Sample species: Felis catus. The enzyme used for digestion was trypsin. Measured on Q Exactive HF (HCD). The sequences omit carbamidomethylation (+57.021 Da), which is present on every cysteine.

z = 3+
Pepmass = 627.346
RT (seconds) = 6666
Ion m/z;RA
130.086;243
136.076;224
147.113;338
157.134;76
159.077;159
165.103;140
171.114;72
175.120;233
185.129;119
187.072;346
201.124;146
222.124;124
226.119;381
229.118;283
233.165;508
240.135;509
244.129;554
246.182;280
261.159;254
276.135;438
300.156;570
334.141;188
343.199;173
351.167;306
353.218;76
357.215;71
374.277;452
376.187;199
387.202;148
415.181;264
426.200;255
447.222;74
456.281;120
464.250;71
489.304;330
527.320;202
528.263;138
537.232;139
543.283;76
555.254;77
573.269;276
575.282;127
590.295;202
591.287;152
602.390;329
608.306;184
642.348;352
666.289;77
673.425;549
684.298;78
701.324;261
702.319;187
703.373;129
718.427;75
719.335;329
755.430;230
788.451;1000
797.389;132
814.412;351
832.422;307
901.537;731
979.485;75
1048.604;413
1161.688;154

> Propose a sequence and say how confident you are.
EKGEFQLFLDALDKVK 0.99

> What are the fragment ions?
130.086 -> y1-NH3; 147.113 -> y1; 157.134 -> int. AL-CO; 159.077 -> int. GE-CO; 185.129 -> int. AL; 187.072 -> int. GE; 201.124 -> int. LD-CO; 229.118 -> int. LD; 233.165 -> int. LF-CO; 240.135 -> b2-H2O; 244.129 -> int. DK; 246.182 -> y2; 261.159 -> int. LF; 276.135 -> int. FQ; 300.156 -> int. LDA; 334.141 -> int. GEF; 343.199 -> int. DKV; 351.167 -> b6-H2O^2+; 357.215 -> int. LDK; 374.277 -> y3; 376.187 -> int. FLD; 415.181 -> int. DALD; 426.200 -> b4-H2O; 447.222 -> int. FLDA; 456.281 -> int. LDKV; 489.304 -> y4; 573.269 -> b5-H2O; 602.390 -> y5; 673.425 -> y6; 701.324 -> b6-H2O; 719.335 -> b6; 788.451 -> y7; 814.412 -> b7-H2O; 832.422 -> b7; 901.537 -> y8; 979.485 -> b8; 1048.604 -> y9; 1161.688 -> y10

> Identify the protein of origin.
Carbonic anhydrase (CA3, A0ABI7XYG0), residues 152 to 167.